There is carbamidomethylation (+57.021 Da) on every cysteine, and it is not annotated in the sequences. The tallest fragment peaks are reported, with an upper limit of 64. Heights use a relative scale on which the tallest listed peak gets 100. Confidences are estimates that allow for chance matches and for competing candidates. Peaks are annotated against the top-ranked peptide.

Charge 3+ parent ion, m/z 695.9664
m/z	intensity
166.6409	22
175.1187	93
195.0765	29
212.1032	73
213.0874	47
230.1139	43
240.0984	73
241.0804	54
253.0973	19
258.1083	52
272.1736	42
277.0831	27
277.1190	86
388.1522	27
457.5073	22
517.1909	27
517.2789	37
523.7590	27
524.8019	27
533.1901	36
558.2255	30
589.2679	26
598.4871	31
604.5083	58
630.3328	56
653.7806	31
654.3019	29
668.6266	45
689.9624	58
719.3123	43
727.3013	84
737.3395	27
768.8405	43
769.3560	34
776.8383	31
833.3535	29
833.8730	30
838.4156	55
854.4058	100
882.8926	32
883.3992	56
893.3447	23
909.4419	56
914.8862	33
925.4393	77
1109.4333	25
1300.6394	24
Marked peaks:
175.1187,y1 +R
517.2789,y5
838.4156,y8 +GTY
909.4419,y9 +A
589.2679,y11²⁺ +DH[+15.9949]
653.7806,y12²⁺ +E
727.3013,y13²⁺ +M[+15.9949]
776.8383,y14²⁺ +V
914.8862,y16²⁺ +FE
258.1083,b2 +QE
882.8926,y16-CH4SO²⁺
240.0984,b2-H2O
241.0804,b2-NH3
388.1522,b3-NH3
517.1909,b4-NH3
230.1139,a2
689.9624,precursor-H2O³⁺
883.3992,y16-CH4SO²⁺+i
Top candidate: QEFEVM[+15.9949]EDH[+15.9949]AGTYGLGDR
Confidence in the match: 60%
Observed mass: 2084.877 Da

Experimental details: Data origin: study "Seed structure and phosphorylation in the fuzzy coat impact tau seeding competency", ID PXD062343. The sample under study is from Homo sapiens. Experimental condition: treatment: GSK3 beta + SAPK4 (MAPK13) + CK1 delta kinases. Protease for the digest: trypsin. Fragmentation by HCD; spectra measured on Orbitrap Exploris 480.